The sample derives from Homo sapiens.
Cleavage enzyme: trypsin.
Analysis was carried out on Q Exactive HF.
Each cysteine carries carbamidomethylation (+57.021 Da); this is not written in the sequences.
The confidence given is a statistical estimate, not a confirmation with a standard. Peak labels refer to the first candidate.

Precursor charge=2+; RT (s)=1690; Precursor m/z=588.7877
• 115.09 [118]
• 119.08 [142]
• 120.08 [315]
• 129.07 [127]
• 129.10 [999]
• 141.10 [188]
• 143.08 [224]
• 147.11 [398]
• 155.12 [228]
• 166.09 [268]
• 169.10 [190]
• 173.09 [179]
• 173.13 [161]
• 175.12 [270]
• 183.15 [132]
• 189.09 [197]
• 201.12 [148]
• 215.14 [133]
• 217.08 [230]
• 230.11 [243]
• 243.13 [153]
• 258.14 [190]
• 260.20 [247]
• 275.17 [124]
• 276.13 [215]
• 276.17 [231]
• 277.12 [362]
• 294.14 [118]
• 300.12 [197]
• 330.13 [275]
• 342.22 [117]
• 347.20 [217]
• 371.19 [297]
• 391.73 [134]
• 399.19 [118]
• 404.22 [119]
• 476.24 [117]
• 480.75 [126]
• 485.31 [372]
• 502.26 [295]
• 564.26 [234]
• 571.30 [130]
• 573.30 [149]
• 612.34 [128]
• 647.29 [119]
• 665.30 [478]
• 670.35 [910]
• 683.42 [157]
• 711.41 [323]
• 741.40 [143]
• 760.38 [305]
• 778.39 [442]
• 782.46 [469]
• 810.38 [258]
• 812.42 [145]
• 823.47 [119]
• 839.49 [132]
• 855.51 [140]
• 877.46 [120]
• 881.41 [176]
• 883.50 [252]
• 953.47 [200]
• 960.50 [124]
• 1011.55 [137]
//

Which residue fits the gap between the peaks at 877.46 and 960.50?
A gap of 83.04 fits threonine (T) with dehydration, residue mass 83.04.

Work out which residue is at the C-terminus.
Arginine, i.e. R.

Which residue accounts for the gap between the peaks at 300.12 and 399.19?
Here the gap is 99.07, a match for valine (V) with its residue mass of 99.07.

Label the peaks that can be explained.
y1 175.12, y4 404.22, y5 564.26, y6 665.30, y7 778.39, y8 877.46, y9 960.50, y9++ 480.75, b2 217.08, b3 300.12, b4 399.19, y6-H2O 647.29, y7-H2O 760.38, a2 189.09, a4 371.19, internal-ATG 230.11

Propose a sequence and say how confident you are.
SET(-h2o)VLTCATGR
Estimated probability: 0.90

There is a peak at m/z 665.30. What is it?
At m/z 665.30: y6, corresponding to the last 6 residues (TCATGR), charge 1+.